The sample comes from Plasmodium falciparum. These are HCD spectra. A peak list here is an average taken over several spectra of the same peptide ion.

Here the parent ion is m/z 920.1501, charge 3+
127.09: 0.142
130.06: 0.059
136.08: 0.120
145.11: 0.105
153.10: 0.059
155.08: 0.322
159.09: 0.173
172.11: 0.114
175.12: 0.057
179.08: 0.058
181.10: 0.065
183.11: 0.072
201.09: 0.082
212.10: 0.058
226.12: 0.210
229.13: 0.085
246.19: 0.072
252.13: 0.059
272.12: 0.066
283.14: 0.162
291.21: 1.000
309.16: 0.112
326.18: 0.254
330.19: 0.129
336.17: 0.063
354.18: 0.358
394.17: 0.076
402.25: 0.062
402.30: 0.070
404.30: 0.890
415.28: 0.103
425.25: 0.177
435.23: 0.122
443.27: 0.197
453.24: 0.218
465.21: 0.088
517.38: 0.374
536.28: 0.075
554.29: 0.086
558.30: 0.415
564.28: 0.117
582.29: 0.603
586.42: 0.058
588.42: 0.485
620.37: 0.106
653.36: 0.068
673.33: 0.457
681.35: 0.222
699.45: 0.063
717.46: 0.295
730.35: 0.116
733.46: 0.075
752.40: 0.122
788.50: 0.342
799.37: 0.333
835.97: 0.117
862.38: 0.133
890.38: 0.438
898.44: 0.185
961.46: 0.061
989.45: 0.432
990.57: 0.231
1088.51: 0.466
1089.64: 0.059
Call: [+144.1021]-NAIDDGC[+57.0215]VVPGAGAVEVAMAEALIK[+144.1021] - 0.99
Modifications: an iTRAQ 4-plex tag on the N-terminus, carbamidomethylation on C7 and an iTRAQ 4-plex tag on K25; Molecular formula: C113[13C]6H200N30[15N]2O38S2; Cleavages seen: 16 of 24
Peak labels: 127.09 [int. PG-CO]; 145.11 [cleaved tag]; 155.08 [int. PG]; 201.09 [int. AE]; 226.12 [int. PGA]; 272.12 [int. AEA]; 283.14 [int. PGAG]; 291.21 [y1]; 330.19 [b2]; 354.18 [int. PGAGA]; 404.30 [y2]; 415.28 [a3]; 443.27 [b3]; 453.24 [int. PGAGAV]; 517.38 [y3]; 558.30 [b4]; 588.42 [y4]; 673.33 [b5]; 699.45 [y5-H2O]; 717.46 [y5]; 730.35 [b6]; 788.50 [y6]; 835.97 [y16^2]; 862.38 [a7]; 890.38 [b7]; 961.46 [a8]; 989.45 [b8]; 990.57 [y8]; 1088.51 [b9]; 1089.64 [y9]